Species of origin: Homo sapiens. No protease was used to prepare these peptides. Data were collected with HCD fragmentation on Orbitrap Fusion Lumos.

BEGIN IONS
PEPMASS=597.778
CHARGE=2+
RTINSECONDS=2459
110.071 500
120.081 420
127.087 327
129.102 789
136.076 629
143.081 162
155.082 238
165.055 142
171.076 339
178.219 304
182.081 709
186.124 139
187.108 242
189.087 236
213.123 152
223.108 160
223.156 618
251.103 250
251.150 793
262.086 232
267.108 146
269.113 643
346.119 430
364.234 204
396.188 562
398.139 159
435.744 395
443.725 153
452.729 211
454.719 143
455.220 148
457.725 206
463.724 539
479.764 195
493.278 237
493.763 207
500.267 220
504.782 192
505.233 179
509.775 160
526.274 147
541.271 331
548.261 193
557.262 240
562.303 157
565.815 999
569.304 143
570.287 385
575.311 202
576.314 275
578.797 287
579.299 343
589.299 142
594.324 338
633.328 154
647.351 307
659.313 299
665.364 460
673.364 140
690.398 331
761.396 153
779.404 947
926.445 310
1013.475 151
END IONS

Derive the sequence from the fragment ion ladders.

The precursor has m/z 597.778 and charge 2+, which gives a neutral mass of 1193.541 Da.

Stepping through the b ions from the N-terminus, beginning from a proton (1.007):
b2 251.150: +250.143 = a gap that may be H + L/I (this step gives no order)
b3 364.234: +113.084 = L/I
b4 493.278: +129.044 = E
b5 594.324: +101.046 = T
b6 665.364: +71.040 = A
b7 779.404: +114.040 = N
b8 926.445: +147.041 = M(+15.99)
b9 1013.475: +87.030 = S
Going from the last b ion to the whole peptide (MH+ minus water): 163.06 = Y

These steps get as far as [gap 250.143]LETANM[+15.9949]SY, leaving the gaps open. I and L are not distinguished.

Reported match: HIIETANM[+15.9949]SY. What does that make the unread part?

- HI: calculated 250.143, observed 250.143
The whole peptide comes to 1193.539 Da, against 1193.541 measured.

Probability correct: 99%
Peak annotations:
110.071,immonium H
136.076,immonium Y
182.081,y1
223.156,a2
251.103,y2-H2O
251.150,b2
262.086,int. NM[+15.9949]
269.113,y2
364.234,b3
398.139,y3-H2O
454.719,b8-H2O^2+
455.220,b8-H2O^2+ M+1
463.724,b8^2+
493.278,b4
576.314,b5-H2O
594.324,b5
647.351,b6-H2O
665.364,b6
761.396,b7-H2O
779.404,b7
926.445,b8
1013.475,b9